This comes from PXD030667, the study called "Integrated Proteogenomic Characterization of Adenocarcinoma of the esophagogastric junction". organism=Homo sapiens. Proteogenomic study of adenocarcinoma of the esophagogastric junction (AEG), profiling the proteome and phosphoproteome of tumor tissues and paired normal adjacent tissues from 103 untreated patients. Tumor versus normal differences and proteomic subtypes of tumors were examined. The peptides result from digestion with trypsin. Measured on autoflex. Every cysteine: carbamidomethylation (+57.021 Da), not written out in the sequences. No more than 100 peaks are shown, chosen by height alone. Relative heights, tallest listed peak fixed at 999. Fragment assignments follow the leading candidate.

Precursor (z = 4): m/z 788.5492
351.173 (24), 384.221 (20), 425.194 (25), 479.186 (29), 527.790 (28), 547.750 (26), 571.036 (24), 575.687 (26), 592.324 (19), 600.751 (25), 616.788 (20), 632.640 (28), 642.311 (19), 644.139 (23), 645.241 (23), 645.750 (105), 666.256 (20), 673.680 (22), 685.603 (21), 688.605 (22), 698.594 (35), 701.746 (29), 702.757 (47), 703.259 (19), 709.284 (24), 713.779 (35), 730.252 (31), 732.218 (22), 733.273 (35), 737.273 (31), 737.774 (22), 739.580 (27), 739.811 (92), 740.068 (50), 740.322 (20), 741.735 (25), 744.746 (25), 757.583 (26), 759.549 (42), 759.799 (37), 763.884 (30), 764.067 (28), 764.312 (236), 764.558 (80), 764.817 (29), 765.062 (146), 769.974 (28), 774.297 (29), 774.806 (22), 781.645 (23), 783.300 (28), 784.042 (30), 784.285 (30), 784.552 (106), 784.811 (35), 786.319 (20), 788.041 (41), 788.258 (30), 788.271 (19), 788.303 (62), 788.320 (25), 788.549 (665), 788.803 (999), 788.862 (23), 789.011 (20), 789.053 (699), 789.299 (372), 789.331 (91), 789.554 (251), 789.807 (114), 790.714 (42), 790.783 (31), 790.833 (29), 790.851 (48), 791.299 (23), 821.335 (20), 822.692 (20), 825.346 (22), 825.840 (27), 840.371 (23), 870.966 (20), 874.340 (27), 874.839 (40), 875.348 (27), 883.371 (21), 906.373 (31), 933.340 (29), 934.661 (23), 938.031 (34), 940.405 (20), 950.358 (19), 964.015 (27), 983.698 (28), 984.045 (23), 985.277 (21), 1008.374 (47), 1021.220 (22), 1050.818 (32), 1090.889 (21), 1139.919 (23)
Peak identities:
788.803,parent(4+) 13C
789.053,parent(4+) 13C2
788.549,parent(4+)
789.299,parent(4+) 13C3
790.851,y13(2+)
702.757,b12(2+)
874.839,y14(2+) 13C
737.273,b13-H3PO4(2+)
784.285,parent-NH3(4+)
784.042,parent-H2O(4+)
774.297,y25(4+)
527.790,y9(2+)
764.067,parent-H3PO4(4+)
825.840,y14-H3PO4(2+) 13C
874.340,y14(2+)
875.348,y14(2+) 13C2
645.241,b11(2+)
737.774,b13-H3PO4(2+) 13C
825.346,y14-H3PO4(2+)
870.966,b21(3+)
592.324,y10(2+)
703.259,b12(2+) 13C
Assignment: GFEEEHKDSDDDS[+79.9663]S[+79.9663]DDEQEKKPEAPK (prob. 0.55) / YESYGM[+15.9949]HSDDDANSDASSACSERSYSSR via the M+1 peak (prob. 0.30)
More than one sequence is compatible with the scan.